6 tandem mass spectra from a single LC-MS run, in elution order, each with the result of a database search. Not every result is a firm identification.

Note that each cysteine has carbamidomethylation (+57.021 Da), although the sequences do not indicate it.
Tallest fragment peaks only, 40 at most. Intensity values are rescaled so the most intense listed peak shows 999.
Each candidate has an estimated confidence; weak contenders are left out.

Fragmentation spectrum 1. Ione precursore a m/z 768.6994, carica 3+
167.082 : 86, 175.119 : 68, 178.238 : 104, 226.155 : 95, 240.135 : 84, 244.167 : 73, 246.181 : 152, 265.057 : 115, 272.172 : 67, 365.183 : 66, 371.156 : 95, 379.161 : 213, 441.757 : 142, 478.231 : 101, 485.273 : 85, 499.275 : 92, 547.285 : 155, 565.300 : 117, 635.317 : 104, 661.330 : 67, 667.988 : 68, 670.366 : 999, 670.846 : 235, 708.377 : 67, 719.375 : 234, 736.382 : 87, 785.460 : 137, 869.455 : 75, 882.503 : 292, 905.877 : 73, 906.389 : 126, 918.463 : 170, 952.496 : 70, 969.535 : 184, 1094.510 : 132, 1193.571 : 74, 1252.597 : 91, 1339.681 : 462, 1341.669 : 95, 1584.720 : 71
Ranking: {"SSQPS[Phospho]PTTVPASDSPPAKQDVK": "highly likely, 85%"}
Intensity explained: 29%
Assigned peaks: 246.181 -> y2, 371.156 -> int. PASD, 441.757 -> y8(2+), 485.273 -> y9(2+), 667.988 -> y19(3+), 785.460 -> y7, 869.455 -> y17(2+), 882.503 -> y8, 969.535 -> y9, 1339.681 -> y13

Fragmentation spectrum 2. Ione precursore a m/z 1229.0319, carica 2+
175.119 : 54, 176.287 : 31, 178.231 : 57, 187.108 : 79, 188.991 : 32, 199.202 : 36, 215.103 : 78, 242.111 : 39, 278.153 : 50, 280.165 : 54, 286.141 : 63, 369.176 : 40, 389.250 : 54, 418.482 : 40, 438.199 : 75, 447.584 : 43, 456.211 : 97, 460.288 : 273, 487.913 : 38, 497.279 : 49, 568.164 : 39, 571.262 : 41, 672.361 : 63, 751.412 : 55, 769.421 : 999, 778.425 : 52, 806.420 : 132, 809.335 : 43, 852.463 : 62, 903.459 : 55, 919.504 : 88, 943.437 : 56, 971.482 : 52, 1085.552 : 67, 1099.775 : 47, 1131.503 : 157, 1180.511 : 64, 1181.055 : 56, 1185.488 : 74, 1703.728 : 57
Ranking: {"DVATSPIS[Phospho]PTENNTT[Phospho]PPDALTR": "less likely, 30%", "DVATS[Phospho]PIS[Phospho]PTENNTTPPDALTR": "less likely, 15%", "DVATS[Phospho]PISPTENNTT[Phospho]PPDALTR": "less likely, 15%", "DVATSPIS[Phospho]PT[Phospho]ENNTTPPDALTR": "less likely, 5%"}
These differ only in where the modification sits.
Assigned peaks under the best match: 175.119 -> y1, 187.108 -> a2, 215.103 -> b2, 286.141 -> b3, 369.176 -> b4-H2O, 389.250 -> y3, 456.211 -> b5-H2O, 460.288 -> y4, 571.262 -> b6, 672.361 -> y6, 751.412 -> y7-H2O, 769.421 -> y7, 852.463 -> y8-H3PO4, 943.437 -> y17-H3PO4(2+)

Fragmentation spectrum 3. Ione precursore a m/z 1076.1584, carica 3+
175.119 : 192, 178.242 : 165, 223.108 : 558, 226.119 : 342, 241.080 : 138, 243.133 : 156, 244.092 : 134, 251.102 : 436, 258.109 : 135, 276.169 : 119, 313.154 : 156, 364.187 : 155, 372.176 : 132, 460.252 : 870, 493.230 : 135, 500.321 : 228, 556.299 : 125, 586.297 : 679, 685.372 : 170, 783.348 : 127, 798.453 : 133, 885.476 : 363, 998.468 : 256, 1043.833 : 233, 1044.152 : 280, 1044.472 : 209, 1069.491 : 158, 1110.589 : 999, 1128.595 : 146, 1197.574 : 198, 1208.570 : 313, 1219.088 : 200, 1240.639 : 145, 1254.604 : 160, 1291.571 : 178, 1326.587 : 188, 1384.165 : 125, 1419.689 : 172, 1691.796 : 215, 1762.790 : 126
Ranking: {"SYLEEAPERSEGVQDAQEPQSLVGS[Phospho]PSTR": "highly likely, 90%"}
Intensity explained: 66%
Assigned peaks: 175.119 -> y1, 223.108 -> a2, 226.119 -> int. PQ, 243.133 -> int. LE, 244.092 -> int. QD, 251.102 -> b2, 258.109 -> int. QE, 276.169 -> y2, 313.154 -> int. PQS, 364.187 -> b3, 372.176 -> int. LEE, 460.252 -> y4, 493.230 -> b4, 586.297 -> y6-H3PO4, 685.372 -> y7-H3PO4, 783.348 -> y7, 798.453 -> y8-H3PO4, 885.476 -> y9-H3PO4, 1110.589 -> y11-H3PO4, 1208.570 -> y11, 1291.571 -> b11, 1762.790 -> y16-NH3

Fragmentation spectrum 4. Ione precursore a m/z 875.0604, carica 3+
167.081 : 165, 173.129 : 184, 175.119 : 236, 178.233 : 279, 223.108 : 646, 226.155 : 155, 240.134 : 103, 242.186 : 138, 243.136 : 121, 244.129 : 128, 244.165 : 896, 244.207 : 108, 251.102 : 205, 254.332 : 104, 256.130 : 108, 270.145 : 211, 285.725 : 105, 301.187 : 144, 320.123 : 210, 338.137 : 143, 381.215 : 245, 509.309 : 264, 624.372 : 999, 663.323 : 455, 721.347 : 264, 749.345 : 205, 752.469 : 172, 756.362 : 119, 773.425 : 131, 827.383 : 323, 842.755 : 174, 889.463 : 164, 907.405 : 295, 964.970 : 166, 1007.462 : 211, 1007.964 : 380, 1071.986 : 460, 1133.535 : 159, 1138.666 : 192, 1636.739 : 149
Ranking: {"S[Phospho]LSIESLCPDEGRHLADWQSSR": "more likely than not, 75%", "SLS[Phospho]IESLCPDEGRHLADWQSSR": "less likely, 15%"}
These differ only in where the modification sits.
Assigned peaks under the best match: 175.119 -> y1, 270.145 -> b3-H3PO4, 663.323 -> y5, 721.347 -> y12(2+), 827.383 -> y14(2+), 907.405 -> y15(2+), 1007.462 -> y17(2+), 1007.964 -> y17(2+) M+1, 1071.986 -> y18(2+), 1636.739 -> y14-NH3

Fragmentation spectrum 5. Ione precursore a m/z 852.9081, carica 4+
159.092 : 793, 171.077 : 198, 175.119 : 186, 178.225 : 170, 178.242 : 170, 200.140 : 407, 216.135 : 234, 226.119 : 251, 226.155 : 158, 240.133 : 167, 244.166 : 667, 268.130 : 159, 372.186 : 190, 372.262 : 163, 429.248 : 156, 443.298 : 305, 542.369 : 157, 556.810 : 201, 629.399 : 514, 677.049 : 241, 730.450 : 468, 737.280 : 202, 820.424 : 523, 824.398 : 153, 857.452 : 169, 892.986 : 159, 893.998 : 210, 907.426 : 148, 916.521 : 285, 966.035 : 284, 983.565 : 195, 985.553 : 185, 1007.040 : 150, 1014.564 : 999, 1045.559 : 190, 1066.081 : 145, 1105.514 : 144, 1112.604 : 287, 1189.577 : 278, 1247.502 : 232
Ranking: {"SKSS[Phospho]PTS[Phospho]PTSCTPPPRPPVLEEWTSVAKPK": "about even, 45%", "SKS[Phospho]SPTS[Phospho]PTSCTPPPRPPVLEEWTSVAKPK": "less likely, 10%", "SKSS[Phospho]PT[Phospho]SPTSCTPPPRPPVLEEWTSVAKPK": "less likely, 5%", "SKSS[Phospho]PTSPTSCT[Phospho]PPPRPPVLEEWTSVAKPK": "less likely, 5%"}
These differ only in where the modification sits.
Assigned peaks under the best match: 159.092 -> imm(W), 200.140 -> int. AK, 216.135 -> b2, 226.155 -> y2-H2O, 244.166 -> y2, 372.186 -> b4-H3PO4, 372.262 -> y3, 443.298 -> y4, 542.369 -> y5, 629.399 -> y6, 730.450 -> y7, 737.280 -> b7-H3PO4, 916.521 -> y8, 966.035 -> y17(2+), 1014.564 -> y18(2+), 1045.559 -> y9

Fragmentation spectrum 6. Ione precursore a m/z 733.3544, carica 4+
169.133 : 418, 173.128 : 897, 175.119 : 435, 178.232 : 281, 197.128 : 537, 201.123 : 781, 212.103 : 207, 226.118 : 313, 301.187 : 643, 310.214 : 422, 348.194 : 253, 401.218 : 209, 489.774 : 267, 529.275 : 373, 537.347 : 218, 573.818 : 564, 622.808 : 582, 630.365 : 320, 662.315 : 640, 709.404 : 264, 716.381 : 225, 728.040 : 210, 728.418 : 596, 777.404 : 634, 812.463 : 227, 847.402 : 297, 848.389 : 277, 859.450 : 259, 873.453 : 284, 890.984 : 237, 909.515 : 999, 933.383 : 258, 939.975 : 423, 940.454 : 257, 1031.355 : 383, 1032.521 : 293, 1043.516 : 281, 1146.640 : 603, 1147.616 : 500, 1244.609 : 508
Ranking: {"GRIPIVAQNSEEES[Phospho]PLSPVGQPMGMAR": "less likely, 25%", "GRIPIVAQNS[Phospho]EEESPLSPVGQPMGMAR": "less likely, 20%", "GRIPIVAQNSEEESPLS[Phospho]PVGQPMGMAR": "less likely, 15%"}
These differ only in where the modification sits.
Assigned peaks under the best match: 175.119 -> y1, 537.347 -> b5, 662.315 -> y6, 847.402 -> y8, 1043.516 -> y10, 1147.616 -> b11-H2O

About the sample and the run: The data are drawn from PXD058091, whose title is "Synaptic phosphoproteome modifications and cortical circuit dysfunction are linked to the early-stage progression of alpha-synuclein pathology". The origin of the sample is Mus musculus. Experimental condition: strain: C57; material: sensorimotor cortex homogenate; treatment: monomeric alpha-synuclein (control); time: 3 months post-injection; extract: phosphopeptide enrichment (PolyMAC). Proteins were digested with trypsin. Spectra were acquired by HCD fragmentation; the instrument was Orbitrap Fusion Lumos.